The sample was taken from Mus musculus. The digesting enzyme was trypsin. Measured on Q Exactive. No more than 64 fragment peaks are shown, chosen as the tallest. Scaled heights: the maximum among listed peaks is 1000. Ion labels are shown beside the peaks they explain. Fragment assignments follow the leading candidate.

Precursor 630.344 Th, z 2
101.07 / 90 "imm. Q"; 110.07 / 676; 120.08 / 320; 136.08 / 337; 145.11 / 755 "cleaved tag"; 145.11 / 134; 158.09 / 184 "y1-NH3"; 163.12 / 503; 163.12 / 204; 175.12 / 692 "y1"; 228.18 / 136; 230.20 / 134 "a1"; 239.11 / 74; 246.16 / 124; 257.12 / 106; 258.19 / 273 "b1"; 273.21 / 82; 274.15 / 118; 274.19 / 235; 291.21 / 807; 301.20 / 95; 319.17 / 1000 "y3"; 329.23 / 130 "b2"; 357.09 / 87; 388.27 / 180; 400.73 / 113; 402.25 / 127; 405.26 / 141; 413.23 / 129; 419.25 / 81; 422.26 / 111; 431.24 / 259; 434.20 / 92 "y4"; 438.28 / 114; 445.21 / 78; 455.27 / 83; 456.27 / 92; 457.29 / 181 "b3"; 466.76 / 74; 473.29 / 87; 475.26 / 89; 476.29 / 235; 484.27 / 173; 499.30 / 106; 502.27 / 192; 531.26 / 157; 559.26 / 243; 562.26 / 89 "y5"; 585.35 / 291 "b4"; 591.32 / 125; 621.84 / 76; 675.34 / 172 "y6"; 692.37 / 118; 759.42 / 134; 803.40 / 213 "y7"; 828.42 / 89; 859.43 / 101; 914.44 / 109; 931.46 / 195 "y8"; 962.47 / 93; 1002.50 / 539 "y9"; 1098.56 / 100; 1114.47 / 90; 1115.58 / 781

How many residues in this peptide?
Residue count: 10.

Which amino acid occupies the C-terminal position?
R = arginine.

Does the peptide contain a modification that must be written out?
The answer is yes: an iTRAQ 4-plex tag on the N-terminus.

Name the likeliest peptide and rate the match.
[iTRAQ4plex]-LAQQIQDGSR
Confidence in the match: secure